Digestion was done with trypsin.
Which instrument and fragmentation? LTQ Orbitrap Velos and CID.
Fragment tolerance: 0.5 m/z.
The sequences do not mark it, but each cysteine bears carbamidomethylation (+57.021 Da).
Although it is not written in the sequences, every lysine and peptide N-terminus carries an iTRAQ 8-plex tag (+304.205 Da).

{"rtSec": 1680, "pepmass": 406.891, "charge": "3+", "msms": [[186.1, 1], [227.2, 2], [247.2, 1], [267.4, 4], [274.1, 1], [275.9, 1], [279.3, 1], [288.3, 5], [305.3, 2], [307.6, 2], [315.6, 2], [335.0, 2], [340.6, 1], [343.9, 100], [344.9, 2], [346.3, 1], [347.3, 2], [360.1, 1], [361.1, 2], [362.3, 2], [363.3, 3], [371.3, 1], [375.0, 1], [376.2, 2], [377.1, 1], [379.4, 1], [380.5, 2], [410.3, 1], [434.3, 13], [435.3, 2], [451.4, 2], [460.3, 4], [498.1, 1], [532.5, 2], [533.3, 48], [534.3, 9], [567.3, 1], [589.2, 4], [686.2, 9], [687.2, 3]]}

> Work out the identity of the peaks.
[(288.3, "y2"), (343.9, "y6++"), (434.3, "b1"), (435.3, "b1 isotope"), (460.3, "y4"), (533.3, "b2"), (534.3, "b2 isotope"), (589.2, "y5"), (686.2, "y6"), (687.2, "y6 isotope")]

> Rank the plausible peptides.
EVPEGDLR
How sure: 95%

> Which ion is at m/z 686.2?
What appears at m/z 686.2 is y6, namely the last 6 residues (PEGDLR), charge 1+.

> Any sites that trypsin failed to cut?
No site was missed.